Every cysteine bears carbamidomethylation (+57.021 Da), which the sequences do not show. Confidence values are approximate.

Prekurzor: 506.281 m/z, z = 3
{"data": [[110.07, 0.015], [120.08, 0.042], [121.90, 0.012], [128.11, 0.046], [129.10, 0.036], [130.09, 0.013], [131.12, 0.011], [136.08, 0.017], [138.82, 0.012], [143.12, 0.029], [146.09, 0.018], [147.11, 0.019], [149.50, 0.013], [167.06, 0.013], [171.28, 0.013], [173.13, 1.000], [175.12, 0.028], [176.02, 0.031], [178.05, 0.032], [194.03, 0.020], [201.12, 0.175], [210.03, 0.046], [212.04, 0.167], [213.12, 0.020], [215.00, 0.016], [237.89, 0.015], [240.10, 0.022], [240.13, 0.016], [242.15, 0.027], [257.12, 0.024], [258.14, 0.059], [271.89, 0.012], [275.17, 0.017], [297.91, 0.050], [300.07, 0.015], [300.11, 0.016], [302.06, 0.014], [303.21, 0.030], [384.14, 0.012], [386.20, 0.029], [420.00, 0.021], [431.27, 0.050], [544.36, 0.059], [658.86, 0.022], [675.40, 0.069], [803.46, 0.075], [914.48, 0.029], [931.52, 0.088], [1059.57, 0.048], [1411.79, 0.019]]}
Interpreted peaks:
147.11,y(1)
303.21,y(2)
431.27,y(3)
544.36,y(4)
675.40,y(5)
803.46,y(6)
931.52,y(7)
1059.57,y(8)
658.86,y(11)^2
201.12,b(2)
129.10,y(1)-H2O
130.09,y(1)-NH3
914.48,y(7)-NH3
1411.79,y(12)-H2O
173.13,a(2)
240.13,internal-LSG-H2O
242.15,internal-LQ
257.12,internal-QQ
258.14,internal-LSG
386.20,internal-SGLQ
Proposed peptide: SLSGLQQQMLQRK - 0.98
Theoretical neutral mass: 1515.8191 Da; Intensity explained: 70%; Backbone bonds with an ion: 9 of 12; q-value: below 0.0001; Protein: Uncharacterized protein (LtaPh_0704600, A0A640K9I7); Observed mass: 1515.821 Da; Stretches of unproven order: S1-L2, S3-L5

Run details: The study covers Leishmania tarentolae and Trypanosoma cruzi cruzi. The protease here was trypsin. Source instrument: Q Exactive.